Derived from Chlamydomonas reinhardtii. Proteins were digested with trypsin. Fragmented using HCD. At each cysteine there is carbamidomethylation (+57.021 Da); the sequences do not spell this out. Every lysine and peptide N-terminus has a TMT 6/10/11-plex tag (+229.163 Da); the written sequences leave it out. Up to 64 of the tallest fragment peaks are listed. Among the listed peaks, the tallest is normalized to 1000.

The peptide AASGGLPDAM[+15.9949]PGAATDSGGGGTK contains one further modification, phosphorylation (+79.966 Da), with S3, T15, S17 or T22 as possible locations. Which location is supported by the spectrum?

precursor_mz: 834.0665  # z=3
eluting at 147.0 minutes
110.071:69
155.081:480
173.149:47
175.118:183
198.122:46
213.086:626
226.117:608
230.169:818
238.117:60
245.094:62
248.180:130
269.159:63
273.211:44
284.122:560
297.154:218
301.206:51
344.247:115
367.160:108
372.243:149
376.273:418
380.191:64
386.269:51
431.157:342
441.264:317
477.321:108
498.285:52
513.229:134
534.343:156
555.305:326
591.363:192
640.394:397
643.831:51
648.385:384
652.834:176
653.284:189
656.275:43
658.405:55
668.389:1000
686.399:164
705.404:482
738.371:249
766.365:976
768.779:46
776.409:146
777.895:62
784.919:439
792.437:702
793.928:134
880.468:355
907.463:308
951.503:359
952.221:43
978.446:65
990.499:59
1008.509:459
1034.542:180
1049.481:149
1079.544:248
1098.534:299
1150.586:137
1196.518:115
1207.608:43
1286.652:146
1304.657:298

S3 accounts for b6 at 766.365, y9 at 1008.509 and y13 at 1304.657, which T15 cannot do. With the modification on S3 there is a fit to b6 at 766.365, y7 at 792.437 and y9 at 1008.509; with it on S17 there is not. What is seen for y6 at 705.404, b6 at 766.365 and y7 at 792.437 fits S3 and does not fit T22. Modified at S3: AAS[+79.9663]GGLPDAM[+15.9949]PGAATDSGGGGTK.

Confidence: 99%
Ions assigned:
mz,ion
376.273,y1
477.321,y2
534.343,y3
591.363,y4
648.385,y5
705.404,y6
792.437,y7
907.463,y8
1008.509,y9
1079.544,y10
1150.586,y11
1207.608,y12
1304.657,y13
652.834,y13++
301.206,b1
372.243,b2
653.284,b5
766.365,b6
978.446,b8
1049.481,b9
1196.518,b10
990.499,y9-H2O
1286.652,y13-H2O
643.831,y13-H2O++
441.264,b3-H3PO4
498.285,b4-H3PO4
555.305,b5-H3PO4
668.389,b6-H3PO4
880.468,b8-H3PO4
951.503,b9-H3PO4
1098.534,b10-H3PO4
273.211,a1
344.247,a2
738.371,a6
155.081,PG internal
213.086,PD internal
226.117,PGA internal
245.094,M[+15.9949]P internal
284.122,PDA internal
297.154,PGAA internal
431.157,PDAM[+15.9949] internal
513.229,PGAATD internal
230.169,whole tag